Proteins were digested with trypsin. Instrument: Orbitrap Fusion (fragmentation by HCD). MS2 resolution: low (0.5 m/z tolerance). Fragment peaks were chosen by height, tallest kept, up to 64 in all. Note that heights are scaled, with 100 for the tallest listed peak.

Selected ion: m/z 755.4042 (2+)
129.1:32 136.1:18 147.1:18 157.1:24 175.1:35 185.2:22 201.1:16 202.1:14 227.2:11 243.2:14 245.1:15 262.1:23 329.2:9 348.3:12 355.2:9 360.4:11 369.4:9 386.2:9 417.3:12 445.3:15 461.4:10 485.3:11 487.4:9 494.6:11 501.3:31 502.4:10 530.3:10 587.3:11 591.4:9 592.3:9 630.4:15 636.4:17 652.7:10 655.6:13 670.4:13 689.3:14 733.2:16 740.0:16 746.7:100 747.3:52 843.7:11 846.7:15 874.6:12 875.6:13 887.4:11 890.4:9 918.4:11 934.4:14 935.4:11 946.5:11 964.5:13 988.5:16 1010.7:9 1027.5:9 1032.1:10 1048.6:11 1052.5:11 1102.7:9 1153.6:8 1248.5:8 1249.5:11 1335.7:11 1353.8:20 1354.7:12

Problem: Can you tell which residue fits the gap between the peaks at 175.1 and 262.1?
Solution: Gap 87.0: serine (S), residue mass 87.0.

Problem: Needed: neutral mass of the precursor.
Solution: 1508.794 Da, found by subtracting 1.00728 from the m/z and multiplying the difference by 2.

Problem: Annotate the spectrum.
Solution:
y_1	175.1
y_2	262.1
y_5	636.4
y_9	1052.5
y_10	1153.6
y_12	1353.8
b_8	874.6
b_9	988.5
b_12	1335.7
y_1-H2O	157.1
y_2-NH3	245.1
b_2-NH3	227.2
a_1	129.1
a_3	329.2
precursor-H2O 2+	746.7
precursor-NH3 2+	747.3
y_12 13C	1354.7

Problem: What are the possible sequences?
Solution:
- RSLTSSLENIFSR | 0.99

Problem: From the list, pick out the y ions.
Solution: y1, y2, y5, y9, y10 and y12.

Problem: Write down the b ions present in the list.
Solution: b8, b9 and b12.

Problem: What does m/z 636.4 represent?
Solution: The signal at m/z 636.4 corresponds to y_5, namely the last 5 residues (NIFSR), charge 1+.